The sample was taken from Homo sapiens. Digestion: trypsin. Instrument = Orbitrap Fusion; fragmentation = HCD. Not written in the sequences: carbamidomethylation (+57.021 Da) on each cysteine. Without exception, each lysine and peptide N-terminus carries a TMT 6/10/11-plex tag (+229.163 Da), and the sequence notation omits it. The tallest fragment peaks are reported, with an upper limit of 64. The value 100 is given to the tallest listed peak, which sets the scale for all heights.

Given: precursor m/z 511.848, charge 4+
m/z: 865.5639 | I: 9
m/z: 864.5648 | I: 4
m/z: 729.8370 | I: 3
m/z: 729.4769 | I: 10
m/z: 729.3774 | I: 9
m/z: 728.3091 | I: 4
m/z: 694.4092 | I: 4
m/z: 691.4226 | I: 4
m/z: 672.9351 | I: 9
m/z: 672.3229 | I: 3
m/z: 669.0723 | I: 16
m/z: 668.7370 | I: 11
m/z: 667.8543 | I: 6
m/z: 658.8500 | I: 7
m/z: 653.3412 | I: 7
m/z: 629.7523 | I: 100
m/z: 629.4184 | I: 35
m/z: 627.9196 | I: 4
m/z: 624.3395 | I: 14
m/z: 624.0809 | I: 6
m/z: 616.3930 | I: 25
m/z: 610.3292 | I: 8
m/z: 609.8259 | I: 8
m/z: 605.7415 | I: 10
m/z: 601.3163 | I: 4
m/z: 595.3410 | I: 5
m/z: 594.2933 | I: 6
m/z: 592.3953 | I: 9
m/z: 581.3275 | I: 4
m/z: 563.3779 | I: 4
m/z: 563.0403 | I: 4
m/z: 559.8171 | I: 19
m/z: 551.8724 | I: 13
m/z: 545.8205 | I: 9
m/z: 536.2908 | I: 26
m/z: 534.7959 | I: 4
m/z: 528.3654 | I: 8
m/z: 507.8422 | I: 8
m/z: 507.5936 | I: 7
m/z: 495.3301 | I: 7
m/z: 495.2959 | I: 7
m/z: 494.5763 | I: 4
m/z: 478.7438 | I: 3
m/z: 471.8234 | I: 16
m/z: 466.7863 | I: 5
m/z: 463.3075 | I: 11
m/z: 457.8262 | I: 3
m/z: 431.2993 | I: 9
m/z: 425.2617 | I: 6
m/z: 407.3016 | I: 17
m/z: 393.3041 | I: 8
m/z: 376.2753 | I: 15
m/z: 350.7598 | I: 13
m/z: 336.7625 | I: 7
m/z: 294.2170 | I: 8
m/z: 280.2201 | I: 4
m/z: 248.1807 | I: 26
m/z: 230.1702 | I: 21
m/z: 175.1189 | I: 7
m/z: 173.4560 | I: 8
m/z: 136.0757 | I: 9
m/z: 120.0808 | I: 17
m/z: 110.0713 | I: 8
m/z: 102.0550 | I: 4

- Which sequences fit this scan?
  KLIELQAGKK
How sure: firm, 99%

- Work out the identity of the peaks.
  102.0550 immonium E
230.1702 intact tag
294.2170 b1++
350.7598 b2++
376.2753 y1
407.3016 b3++
431.2993 y4++
463.3075 b4-NH3++
471.8234 b4++
495.3301 y5++
507.5936 precursor-NH3++++
507.8422 precursor-NH3++++ isotope
528.3654 b5++
551.8724 y6++
592.3953 b6++
616.3930 y7++
627.9196 b7++
672.9351 y8++
729.4769 y9++

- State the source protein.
  Glucosidase 2 subunit beta (PRKCSH, P14314), residues 158 to 167.

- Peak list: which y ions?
  y1, y4, y5, y6, y7, y8 and y9.

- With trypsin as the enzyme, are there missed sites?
  n = 2; after K1 and K9.